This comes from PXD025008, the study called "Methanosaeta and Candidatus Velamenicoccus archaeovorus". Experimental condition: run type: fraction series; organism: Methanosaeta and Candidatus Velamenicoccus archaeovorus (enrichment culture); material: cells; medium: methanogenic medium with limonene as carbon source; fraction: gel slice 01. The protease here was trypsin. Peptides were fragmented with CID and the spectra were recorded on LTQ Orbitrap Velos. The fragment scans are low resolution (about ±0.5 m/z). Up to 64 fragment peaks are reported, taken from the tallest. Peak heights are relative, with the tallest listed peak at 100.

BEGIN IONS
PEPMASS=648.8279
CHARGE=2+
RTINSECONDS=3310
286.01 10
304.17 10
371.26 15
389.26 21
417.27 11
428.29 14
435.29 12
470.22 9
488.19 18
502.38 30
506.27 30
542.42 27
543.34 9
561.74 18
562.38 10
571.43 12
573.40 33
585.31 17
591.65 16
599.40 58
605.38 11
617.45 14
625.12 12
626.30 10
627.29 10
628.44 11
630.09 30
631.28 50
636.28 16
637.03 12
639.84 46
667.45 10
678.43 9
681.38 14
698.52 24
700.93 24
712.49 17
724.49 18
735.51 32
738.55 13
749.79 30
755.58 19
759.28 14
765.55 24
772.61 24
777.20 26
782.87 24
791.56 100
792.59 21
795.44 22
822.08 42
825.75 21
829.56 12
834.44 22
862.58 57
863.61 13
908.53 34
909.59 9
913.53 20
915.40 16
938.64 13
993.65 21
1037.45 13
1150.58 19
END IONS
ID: SSEMAFAAIELK
Confidence: firm, 99%
Calculated monoisotopic mass: 1295.6431 Da
Mass error: -1.5 ppm
Share of listed intensity explained: 41%
Backbone bonds with an ion: 9 of 11
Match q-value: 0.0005
Interpreted peaks: b3 304.17; y3-18 371.26; y3 389.26; b4-18 417.27; b4 435.29; b5-18 488.19; y4 502.38; b5 506.27; y5 573.40; y11^2 605.38; prec-18^2 639.84; b7 724.49; y7 791.56; y7 isotope 792.59; b8 795.44; y8 862.58; y8 isotope 863.61; b9 908.53; b9 isotope 909.59; y9 993.65; b10 1037.45; b11 1150.58